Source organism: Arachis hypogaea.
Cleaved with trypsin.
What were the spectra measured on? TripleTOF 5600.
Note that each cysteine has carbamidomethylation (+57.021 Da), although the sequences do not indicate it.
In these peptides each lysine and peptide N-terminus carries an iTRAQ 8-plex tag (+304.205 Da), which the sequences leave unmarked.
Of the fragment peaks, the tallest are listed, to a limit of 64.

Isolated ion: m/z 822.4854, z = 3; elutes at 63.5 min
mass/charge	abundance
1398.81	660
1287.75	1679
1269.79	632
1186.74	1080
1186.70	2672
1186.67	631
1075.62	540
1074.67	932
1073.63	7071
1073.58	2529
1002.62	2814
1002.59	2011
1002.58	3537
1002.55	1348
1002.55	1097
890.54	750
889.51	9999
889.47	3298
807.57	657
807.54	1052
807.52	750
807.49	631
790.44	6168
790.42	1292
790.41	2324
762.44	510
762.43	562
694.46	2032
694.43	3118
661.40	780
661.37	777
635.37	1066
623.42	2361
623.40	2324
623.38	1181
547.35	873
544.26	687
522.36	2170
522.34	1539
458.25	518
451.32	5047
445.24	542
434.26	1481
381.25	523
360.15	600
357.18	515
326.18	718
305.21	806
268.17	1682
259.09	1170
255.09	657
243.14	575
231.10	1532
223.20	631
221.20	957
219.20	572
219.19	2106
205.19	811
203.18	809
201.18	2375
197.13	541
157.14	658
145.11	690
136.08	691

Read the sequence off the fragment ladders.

With a charge of 3+, the precursor at m/z 822.4854 amounts to 2464.434 Da as a neutral molecule.

y ladder from the C-terminus, baseline water + proton = 19.018:
y1 451.32: +432.30 = K(+304.21)
y2 522.36: +71.04 = A
y3 623.40: +101.04 = T
y4 694.43: +71.03 = A
y5 807.52: +113.09 = L/I
Step from the final y ion to the whole peptide (MH+): 1657.92 = a gap that this step does not resolve

b ladder (N-terminus first), start = proton (1.007):
b1 434.26: +433.25 = E with the terminal +304.21
b2 547.35: +113.09 = L/I
b4 790.42: +243.07 = a gap that may be D + Q, or E + N (this step gives no order)
b5 889.51: +99.09 = V
b6 1002.58: +113.07 = L/I
b7 1073.63: +71.05 = A
b8 1186.70: +113.07 = L/I
b9 1287.75: +101.05 = T

Joining the ladders at b 1287.75 and y 807.52: 371.18 = a gap that this step does not resolve

Sequence with mass gaps: EL[243.07]VLALT[371.18]LATAK. Any L could be I.

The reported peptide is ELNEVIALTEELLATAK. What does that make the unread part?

The gap of 243.07 is NE, calculated 243.086.
The gap of 371.18 is EEL, calculated 371.169.
Whole peptide: calculated 2464.425 Da, measured 2464.434.

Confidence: 0.99
Marked peaks:
internal-TE: 231.10
internal-EE: 259.09
tag ion: 305.21
internal-LNE: 357.18
b1: 434.26
y1: 451.32
y2: 522.36
b2: 547.35
y3: 623.40
b3: 661.37
y4: 694.43
a4: 762.43
b4: 790.42
y5: 807.52
b5: 889.51
b6: 1002.58
b7: 1073.63
b8: 1186.70
b9: 1287.75